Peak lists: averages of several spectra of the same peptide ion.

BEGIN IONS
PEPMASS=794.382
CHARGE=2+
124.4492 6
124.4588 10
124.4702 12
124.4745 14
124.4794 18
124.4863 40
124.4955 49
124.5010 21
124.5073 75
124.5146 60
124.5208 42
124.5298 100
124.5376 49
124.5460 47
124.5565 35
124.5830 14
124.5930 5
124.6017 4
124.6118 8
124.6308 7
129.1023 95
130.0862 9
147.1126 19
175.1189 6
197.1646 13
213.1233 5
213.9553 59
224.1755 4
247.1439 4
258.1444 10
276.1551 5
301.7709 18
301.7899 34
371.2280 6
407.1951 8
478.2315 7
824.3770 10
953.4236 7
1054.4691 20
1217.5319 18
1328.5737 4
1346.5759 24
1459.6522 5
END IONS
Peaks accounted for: 129.1023 -> y1-H2O, 130.0862 -> y1-NH3, 147.1126 -> y1, 224.1755 -> b2-H2O, 258.1444 -> y2-H2O, 276.1551 -> y2, 371.2280 -> b3, 407.1951 -> y3, 478.2315 -> y4, 824.3770 -> y8, 953.4236 -> y9, 1054.4691 -> y10, 1217.5319 -> y11, 1328.5737 -> y12-H2O, 1346.5759 -> y12, 1459.6522 -> y13
Likeliest peptide: KIEYTESTSAAMEK (firm, 99%)
Modified residues: none
Molecular formula: C67H110N16O26S
Intensity explained: 25%
Taxon: Escherichia coli
Order not fixed by the main ion series: S7-A10

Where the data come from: The sample comes from Escherichia coli. The fragments were produced by HCD.